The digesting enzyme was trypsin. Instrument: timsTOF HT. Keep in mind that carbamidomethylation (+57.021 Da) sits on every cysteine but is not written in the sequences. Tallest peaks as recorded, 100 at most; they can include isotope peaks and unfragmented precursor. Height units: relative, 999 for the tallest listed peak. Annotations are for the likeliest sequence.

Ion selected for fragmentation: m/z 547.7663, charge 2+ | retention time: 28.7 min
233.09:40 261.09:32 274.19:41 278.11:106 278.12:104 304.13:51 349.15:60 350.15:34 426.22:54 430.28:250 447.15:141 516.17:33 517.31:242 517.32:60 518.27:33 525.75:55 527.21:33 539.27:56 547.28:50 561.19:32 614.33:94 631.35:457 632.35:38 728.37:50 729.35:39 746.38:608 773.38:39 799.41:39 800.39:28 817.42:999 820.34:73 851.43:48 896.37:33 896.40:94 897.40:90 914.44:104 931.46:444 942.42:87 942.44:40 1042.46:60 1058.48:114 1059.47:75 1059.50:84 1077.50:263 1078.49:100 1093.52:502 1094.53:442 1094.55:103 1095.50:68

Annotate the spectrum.
274.19 [y2], 430.28 [y4], 517.31 [y5], 631.35 [y6], 746.38 [y7], 817.42 [y8], 931.46 [y9], 278.11 [b2], 349.15 [b3], 614.33 [y6-NH3], 728.37 [y7-H2O], 729.35 [y7-NH3], 799.41 [y8-H2O], 800.39 [y8-NH3], 914.44 [y9-NH3], 447.15 [b4-NH3], 561.19 [b5-NH3], 1094.53 [prec]

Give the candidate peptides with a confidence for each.
YNADNSGVVR
Confidence: 99%

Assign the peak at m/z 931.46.
What appears at m/z 931.46 is y9, namely the last 9 residues (NADNSGVVR), charge 1+.